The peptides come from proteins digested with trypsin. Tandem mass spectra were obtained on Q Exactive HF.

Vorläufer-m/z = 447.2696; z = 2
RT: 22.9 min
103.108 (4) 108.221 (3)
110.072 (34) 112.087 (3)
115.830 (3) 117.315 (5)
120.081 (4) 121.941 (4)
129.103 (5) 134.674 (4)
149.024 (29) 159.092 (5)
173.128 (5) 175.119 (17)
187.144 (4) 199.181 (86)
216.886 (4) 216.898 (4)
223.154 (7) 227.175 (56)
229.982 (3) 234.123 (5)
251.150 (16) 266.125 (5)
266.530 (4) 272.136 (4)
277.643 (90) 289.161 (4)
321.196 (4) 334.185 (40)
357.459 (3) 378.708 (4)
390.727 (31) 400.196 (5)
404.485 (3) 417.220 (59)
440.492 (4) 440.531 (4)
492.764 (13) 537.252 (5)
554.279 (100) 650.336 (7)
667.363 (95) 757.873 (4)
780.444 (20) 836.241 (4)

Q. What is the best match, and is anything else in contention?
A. LLLHQNR - 99%

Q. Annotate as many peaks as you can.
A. 175.119 (y1 +R), 289.161 (y2 +N), 417.220 (y3 +Q), 554.279 (y4 +H), 277.643 (y4^2), 667.363 (y5 +L), 334.185 (y5^2), 780.444 (y6 +L), 390.727 (y6^2), 227.175 (b2 +LL), 272.136 (y2-NH3), 400.196 (y3-NH3), 537.252 (y4-NH3), 650.336 (y5-NH3), 199.181 (a2), 223.154 (internal-LH-CO), 251.150 (internal-LH), 266.125 (internal-HQ), 110.072 (imm(H)), 112.087 (imm(R-NH3))